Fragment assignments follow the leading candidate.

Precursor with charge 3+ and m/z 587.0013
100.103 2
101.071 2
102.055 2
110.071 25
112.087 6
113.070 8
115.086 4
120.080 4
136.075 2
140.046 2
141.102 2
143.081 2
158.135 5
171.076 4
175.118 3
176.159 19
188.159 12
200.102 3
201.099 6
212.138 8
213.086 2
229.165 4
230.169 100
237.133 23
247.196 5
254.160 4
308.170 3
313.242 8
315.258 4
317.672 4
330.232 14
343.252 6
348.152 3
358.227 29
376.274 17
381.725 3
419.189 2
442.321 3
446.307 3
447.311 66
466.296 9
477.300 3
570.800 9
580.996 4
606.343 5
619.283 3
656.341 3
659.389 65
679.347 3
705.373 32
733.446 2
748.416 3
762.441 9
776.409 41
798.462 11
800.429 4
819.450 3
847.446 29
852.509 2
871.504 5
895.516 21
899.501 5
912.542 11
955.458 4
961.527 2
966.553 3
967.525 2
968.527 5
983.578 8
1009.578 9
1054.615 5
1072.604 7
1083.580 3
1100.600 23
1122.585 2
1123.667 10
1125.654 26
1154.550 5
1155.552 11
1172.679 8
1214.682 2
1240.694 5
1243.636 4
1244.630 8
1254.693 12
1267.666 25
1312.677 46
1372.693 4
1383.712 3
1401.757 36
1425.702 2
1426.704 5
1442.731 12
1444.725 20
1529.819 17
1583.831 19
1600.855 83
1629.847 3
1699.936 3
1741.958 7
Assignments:
376.274  y1
447.311  y2
659.389  y4
912.542  y6
983.578  y7
1054.615  y8
1125.654  y9
1254.693  y10
1401.757  y11
358.227  b1
705.373  b4
776.409  b5
847.446  b6
1100.600  b8
1312.677  b10
1383.712  b11
798.462  y5-NH3
895.516  y6-NH3
966.553  y7-NH3
1083.580  b8-NH3
330.232  a1
477.300  a2
606.343  a3
748.416  a5
819.450  a6
1072.604  a8
580.996  p-H2O(3+)
115.086  internal AA-CO
143.081  internal AA
213.086  internal PD
254.160  internal PR
348.152  internal FEA
419.189  internal FEAA
101.071  immonium Q
102.055  immonium E
112.087  immonium R-NH3
120.080  immonium F
230.169  tag ion
Interpretation: [TMT6plex]-QFEAAAPRPDAK[TMT6plex]
Confidence: secure, 99%
Mods: a TMT 6/10/11-plex tag on the N-terminus and a TMT 6/10/11-plex tag on K12; Calculated mass: 1757.9830 Da; Intensity explained: 57%; Bonds covered: 9 of 11; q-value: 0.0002; Protein match: VWFA domain-containing protein (NEMVEDRAFT_v1g207953, A7S7E3); Location: 8430-8441; Taxon: Nematostella vectensis; Observed mass: 1757.982 Da; Order not fixed by the main ion series: P7-R8, P9-D10

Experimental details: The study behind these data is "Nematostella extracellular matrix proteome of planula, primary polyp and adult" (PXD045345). The sample is from Nematostella vectensis. Recorded for this sample: material: decellularized mesoglea (extracellular matrix). Enzyme: trypsin. The instrument in this experiment was Q Exactive.